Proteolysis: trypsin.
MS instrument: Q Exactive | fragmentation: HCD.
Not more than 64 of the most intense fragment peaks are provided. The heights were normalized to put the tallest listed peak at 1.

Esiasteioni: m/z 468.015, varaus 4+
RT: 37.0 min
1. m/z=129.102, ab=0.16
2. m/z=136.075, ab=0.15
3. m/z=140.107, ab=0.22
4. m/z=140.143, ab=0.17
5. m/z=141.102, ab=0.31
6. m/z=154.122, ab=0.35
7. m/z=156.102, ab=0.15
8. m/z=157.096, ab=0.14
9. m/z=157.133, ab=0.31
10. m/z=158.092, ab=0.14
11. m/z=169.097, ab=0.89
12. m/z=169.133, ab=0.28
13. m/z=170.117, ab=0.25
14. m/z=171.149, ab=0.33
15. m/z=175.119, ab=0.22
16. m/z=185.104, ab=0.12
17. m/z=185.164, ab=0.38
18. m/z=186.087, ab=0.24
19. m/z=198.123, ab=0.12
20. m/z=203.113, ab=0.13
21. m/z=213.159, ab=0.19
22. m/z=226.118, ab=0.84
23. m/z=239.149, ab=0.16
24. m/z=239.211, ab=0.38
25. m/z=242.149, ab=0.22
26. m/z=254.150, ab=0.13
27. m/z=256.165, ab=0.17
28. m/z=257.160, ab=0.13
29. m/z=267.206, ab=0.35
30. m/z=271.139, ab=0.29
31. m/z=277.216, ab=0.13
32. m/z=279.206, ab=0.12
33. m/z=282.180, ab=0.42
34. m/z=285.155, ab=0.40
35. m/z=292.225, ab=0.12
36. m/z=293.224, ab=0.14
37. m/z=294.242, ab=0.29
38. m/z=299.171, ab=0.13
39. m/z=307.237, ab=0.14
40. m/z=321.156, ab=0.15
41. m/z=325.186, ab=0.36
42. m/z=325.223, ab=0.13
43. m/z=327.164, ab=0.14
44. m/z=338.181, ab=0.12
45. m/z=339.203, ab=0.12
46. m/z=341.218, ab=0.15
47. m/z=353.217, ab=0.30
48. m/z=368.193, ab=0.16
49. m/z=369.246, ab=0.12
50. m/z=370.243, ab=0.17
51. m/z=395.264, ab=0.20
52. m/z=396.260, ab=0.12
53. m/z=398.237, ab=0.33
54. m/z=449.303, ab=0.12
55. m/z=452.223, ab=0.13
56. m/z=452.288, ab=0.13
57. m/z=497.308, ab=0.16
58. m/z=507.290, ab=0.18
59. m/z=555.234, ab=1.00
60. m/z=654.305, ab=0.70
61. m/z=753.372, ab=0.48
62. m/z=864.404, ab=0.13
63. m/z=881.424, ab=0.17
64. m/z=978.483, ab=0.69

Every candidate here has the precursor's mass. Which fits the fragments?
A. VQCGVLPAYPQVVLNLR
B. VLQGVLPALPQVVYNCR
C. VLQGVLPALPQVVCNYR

C (VLQGVLPALPQVVCNYR).

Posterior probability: 0.99
Fragment ions: immonium Y = 136.075, y1-NH3 = 158.092, y1 = 175.119, a2 = 185.164, b2 = 213.159, LPA internal = 282.180, QGV internal = 285.155, LQG internal = 299.171, y2-NH3 = 321.156, PQV internal = 325.186, y2 = 338.181, LPQ internal = 339.203, b3 = 341.218, a4 = 370.243, LPAL internal = 395.264, b4 = 398.237, y3 = 452.223, b5 = 497.308, PALPQ internal = 507.290, y4 = 555.234, y5 = 654.305, y6 = 753.372, y7-NH3 = 864.404, y7 = 881.424, y8 = 978.483